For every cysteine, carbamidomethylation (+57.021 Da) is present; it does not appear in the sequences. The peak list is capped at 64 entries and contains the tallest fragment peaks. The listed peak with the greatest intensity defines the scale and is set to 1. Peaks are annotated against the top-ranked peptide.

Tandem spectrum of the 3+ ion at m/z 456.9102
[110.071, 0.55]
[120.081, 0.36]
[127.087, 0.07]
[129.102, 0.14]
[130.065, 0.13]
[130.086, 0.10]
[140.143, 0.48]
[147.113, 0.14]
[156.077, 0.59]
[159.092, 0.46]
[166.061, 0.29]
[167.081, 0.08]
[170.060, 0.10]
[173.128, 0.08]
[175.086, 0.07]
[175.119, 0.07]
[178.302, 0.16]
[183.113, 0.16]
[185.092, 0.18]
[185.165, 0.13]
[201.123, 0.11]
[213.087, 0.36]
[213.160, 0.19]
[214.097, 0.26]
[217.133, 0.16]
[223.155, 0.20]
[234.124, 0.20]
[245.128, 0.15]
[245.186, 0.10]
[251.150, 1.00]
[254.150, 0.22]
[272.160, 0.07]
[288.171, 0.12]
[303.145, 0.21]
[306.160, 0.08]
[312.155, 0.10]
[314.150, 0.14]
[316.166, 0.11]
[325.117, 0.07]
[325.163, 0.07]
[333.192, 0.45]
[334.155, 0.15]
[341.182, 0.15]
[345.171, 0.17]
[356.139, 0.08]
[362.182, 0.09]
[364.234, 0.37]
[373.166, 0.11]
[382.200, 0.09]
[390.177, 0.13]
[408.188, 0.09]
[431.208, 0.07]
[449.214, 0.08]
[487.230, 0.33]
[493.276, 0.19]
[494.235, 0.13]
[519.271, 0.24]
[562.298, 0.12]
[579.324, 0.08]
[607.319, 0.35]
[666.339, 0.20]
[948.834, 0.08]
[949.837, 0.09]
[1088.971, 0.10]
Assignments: 156.077: y1 +H, 303.145: y2 +F, 390.177: y3 +S, 487.230: y4 +P, 201.123: b2 +LS, 272.160: b3 +A, 183.113: b2-H2O, 254.150: b3-H2O, 173.128: a2, 312.155: int(VPD), 110.071: imm(H), 120.081: imm(F)
Potential peptides:
1. LSAVTVPDVPSFH (confidence 0.99)
Molecular formula: C63H97N15O19; Calculated monoisotopic mass: 1367.7085 Da; Precursor mass error: +0.2 ppm; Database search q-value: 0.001; Taxon: Scylla paramamosain; Observed mass: 1367.709 Da; Residues the ladder does not order: L1-S2, V4-V9

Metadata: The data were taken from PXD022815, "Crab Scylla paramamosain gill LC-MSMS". The sample was taken from Scylla paramamosain. The sample was digested using trypsin. Instrument: Orbitrap Fusion Lumos (fragmentation by HCD).